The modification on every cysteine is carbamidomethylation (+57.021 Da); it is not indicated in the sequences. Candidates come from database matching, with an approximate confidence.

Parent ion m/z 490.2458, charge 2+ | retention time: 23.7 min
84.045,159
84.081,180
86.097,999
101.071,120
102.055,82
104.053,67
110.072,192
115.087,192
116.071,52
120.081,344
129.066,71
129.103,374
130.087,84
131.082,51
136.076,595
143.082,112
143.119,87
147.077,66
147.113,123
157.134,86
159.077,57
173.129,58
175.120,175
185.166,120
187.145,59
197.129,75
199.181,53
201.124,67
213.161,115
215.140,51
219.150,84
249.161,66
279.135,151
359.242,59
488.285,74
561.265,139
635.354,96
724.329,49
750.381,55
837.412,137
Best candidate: AASDFEALR
Reliability: confident
PTMs: none | Matched intensity: 43% | Bond coverage: 6 of 8 | Precursor neutral mass: 978.477 Da
Fragment annotation:
84.045,159 = imm(E-H2O)
84.081,180 = n/a
86.097,999 = imm(L/I)
101.071,120 = n/a
102.055,82 = imm(E)
104.053,67 = n/a
110.072,192 = n/a
115.087,192 = a2
116.071,52 = n/a
120.081,344 = imm(F)
129.066,71 = n/a
129.103,374 = n/a
130.087,84 = n/a
131.082,51 = n/a
136.076,595 = n/a
143.082,112 = b2
143.119,87 = n/a
147.077,66 = n/a
147.113,123 = n/a
157.134,86 = n/a
159.077,57 = n/a
173.129,58 = n/a
175.120,175 = y1
185.166,120 = n/a
187.145,59 = n/a
197.129,75 = n/a
199.181,53 = n/a
201.124,67 = n/a
213.161,115 = n/a
215.140,51 = n/a
219.150,84 = n/a
249.161,66 = n/a
279.135,151 = n/a
359.242,59 = y3
488.285,74 = y4
561.265,139 = n/a
635.354,96 = y5
724.329,49 = n/a
750.381,55 = y6
837.412,137 = y7

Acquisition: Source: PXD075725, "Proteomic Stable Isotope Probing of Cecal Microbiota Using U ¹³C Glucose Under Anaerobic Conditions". Sample details: organism: mouse cecal microbiota; treatment: 100% U-13C glucose labelling; medium: deoxygenated M9 medium with 0.3 g/L sodium thioglycolate; setting: anaerobic incubation. Digest: trypsin. MS instrument: Orbitrap Fusion Lumos | fragmentation: HCD.